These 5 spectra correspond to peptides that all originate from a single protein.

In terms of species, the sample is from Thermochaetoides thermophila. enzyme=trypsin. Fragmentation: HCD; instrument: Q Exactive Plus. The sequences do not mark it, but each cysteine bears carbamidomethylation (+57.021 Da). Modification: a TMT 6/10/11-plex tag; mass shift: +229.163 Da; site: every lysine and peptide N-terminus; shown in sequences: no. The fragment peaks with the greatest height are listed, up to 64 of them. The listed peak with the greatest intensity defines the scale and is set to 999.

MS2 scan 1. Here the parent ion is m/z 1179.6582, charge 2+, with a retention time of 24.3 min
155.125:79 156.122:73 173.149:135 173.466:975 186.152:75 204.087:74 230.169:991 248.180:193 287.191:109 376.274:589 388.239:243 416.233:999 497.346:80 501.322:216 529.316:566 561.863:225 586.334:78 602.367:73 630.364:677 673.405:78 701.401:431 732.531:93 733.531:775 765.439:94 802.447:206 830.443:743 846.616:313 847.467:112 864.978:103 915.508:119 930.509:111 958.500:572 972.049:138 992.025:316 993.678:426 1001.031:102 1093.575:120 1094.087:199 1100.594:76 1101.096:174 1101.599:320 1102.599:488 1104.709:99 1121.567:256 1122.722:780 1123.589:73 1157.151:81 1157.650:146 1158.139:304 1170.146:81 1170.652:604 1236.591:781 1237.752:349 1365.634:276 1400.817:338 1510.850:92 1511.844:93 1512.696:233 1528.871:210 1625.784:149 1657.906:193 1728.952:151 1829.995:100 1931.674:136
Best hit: GEITAEQYDEFIKK
Probability correct: 0.99
Annotated peaks: 376.274 y1 | 733.531 y2 | 846.616 y3 | 993.678 y4 | 1122.722 y5 | 1237.752 y6 | 1400.817 y7 | 1528.871 y8 | 1657.906 y9 | 1728.952 y10 | 864.978 y10^2 | 1829.995 y11 | 915.508 y11^2 | 972.049 y12^2 | 287.191 b1 | 416.233 b2 | 529.316 b3 | 630.364 b4 | 701.401 b5 | 830.443 b6 | 958.500 b7 | 1121.567 b8 | 1236.591 b9 | 1365.634 b10 | 1512.696 b11 | 1625.784 b12 | 992.025 b13^2 | 1104.709 y5-H2O | 1510.850 y8-H2O | 1511.844 y8-NH3 | 388.239 a2 | 501.322 a3 | 602.367 a4 | 673.405 a5 | 802.447 a6 | 930.509 a7 | 1093.575 a8 | 1170.652 precursor-H2O^2 | 230.169 intact tag

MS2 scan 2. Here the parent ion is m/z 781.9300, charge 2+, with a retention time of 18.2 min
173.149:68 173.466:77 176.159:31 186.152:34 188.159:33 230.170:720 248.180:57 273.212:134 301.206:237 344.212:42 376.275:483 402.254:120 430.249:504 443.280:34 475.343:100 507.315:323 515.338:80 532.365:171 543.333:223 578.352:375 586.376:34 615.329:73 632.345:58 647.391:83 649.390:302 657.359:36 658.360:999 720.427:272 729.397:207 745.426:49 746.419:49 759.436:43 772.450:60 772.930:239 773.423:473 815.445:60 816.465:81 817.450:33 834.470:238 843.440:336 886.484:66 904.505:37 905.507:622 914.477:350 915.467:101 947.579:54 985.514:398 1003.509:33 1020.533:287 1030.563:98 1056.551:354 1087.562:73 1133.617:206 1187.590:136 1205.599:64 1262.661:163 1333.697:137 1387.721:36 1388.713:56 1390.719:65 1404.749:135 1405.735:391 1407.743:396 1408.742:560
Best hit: AELDANAAAMK
Probability correct: 0.99
Annotated peaks: 376.275 y1 | 507.315 y2 | 578.352 y3 | 649.390 y4 | 720.427 y5 | 834.470 y6 | 905.507 y7 | 1020.533 y8 | 1133.617 y9 | 1262.661 y10 | 301.206 b1 | 430.249 b2 | 543.333 b3 | 658.360 b4 | 729.397 b5 | 843.440 b6 | 914.477 b7 | 985.514 b8 | 1056.551 b9 | 1187.590 b10 | 817.450 y6-NH3 | 1003.509 y8-NH3 | 273.212 a1 | 402.254 a2 | 515.338 a3 | 815.445 a6 | 886.484 a7 | 772.930 precursor-H2O^2 | 773.423 precursor-NH3^2 | 230.170 intact tag

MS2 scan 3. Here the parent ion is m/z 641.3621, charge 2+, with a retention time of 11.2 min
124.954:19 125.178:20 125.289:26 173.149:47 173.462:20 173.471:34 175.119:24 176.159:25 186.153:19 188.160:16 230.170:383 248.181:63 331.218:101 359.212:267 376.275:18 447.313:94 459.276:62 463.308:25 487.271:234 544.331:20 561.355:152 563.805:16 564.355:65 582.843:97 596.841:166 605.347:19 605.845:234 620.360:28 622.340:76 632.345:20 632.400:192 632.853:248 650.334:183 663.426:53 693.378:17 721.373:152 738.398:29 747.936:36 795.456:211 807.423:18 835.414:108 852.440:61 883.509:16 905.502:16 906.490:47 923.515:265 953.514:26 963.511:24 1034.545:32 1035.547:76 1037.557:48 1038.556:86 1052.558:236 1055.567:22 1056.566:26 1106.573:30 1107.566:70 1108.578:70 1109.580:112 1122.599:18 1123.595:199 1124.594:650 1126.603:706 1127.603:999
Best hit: EQYANKA
Probability correct: 0.99
Annotated peaks: 447.313 y2 | 561.355 y3 | 795.456 y5 | 923.515 y6 | 359.212 b1 | 487.271 b2 | 650.334 b3 | 721.373 b4 | 835.414 b5 | 596.841 b6^2 | 544.331 y3-NH3 | 906.490 y6-NH3 | 331.218 a1 | 459.276 a2 | 622.340 a3 | 693.378 a4 | 807.423 a5 | 632.853 precursor-NH3^2 | 230.170 intact tag

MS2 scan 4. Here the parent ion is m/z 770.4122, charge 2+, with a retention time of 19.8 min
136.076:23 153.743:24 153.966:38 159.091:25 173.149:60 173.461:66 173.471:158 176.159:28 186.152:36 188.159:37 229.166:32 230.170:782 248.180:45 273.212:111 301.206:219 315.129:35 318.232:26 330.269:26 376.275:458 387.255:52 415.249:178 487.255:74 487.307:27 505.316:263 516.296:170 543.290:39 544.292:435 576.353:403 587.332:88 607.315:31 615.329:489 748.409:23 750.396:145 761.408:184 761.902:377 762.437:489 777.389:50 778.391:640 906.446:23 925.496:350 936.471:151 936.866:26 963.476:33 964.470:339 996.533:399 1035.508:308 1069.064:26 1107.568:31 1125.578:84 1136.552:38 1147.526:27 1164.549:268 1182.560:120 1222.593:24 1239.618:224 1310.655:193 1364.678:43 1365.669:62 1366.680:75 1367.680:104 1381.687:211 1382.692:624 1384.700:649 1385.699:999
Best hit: ANEAYWAEK
Probability correct: 0.99
Annotated peaks: 376.275 y1 | 505.316 y2 | 576.353 y3 | 762.437 y4 | 925.496 y5 | 996.533 y6 | 1125.578 y7 | 1239.618 y8 | 301.206 b1 | 415.249 b2 | 544.292 b3 | 615.329 b4 | 778.391 b5 | 964.470 b6 | 1035.508 b7 | 1164.549 b8 | 487.307 y2-H2O | 1107.568 y7-H2O | 1222.593 y8-NH3 | 1147.526 b8-NH3 | 273.212 a1 | 387.255 a2 | 516.296 a3 | 587.332 a4 | 750.396 a5 | 936.471 a6 | 1136.552 a8 | 761.408 precursor-H2O^2 | 761.902 precursor-NH3^2 | 315.129 int NEA | 136.076 Imm-Y | 159.091 Imm-W | 230.170 intact tag

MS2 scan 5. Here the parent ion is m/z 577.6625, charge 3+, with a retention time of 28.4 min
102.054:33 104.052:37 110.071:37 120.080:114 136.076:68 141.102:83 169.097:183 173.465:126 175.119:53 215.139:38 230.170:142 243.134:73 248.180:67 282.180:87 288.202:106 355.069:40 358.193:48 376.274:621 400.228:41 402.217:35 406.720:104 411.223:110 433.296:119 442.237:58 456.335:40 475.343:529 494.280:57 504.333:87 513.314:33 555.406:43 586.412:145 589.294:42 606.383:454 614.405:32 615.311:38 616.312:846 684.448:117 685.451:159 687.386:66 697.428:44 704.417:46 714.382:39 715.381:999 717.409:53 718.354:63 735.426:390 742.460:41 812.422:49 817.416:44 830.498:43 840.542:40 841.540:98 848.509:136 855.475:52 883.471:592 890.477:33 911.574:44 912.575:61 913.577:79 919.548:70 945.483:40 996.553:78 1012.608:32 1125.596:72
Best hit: GDVDVPALEMVK
Probability correct: 0.99
Annotated peaks: 376.274 y1 | 475.343 y2 | 606.383 y3 | 735.426 y4 | 848.509 y5 | 919.548 y6 | 402.217 b2 | 616.312 b4 | 715.381 b5 | 883.471 b7 | 996.553 b8 | 1125.596 b9 | 717.409 y4-H2O | 830.498 y5-H2O | 714.382 y11-NH3^2 | 687.386 a5 | 855.475 a7 | 141.102 int PA-CO | 169.097 int PA | 215.139 int LE-CO | 243.134 int LE | 282.180 int PAL | 411.223 int VDVP | 102.054 Imm-E | 104.052 Imm-M | 230.170 intact tag
Another precursor seems to contribute: ILVEVGAVQEGDLR (3+, m/z 576.33): 175.119 y1 | 288.202 y2 | 456.335 b2 | 555.406 b3 | 589.294 y5 | 684.448 b4 | 840.542 b6 | 911.574 b7

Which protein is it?
5-methyltetrahydropteroyltriglutamate--homocysteine S-methyltransferase (CTHT_0023250, G0S4R4, Chaetomium thermophilum).

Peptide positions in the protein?
ANEAYWAEK (21-29), GDVDVPALEMVK (104-115), AELDANAAAMK (379-389), GEITAEQYDEFIKK (460-473), EQYANKA (763-769).

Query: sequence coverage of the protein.
53 of 769 residues covered (7%).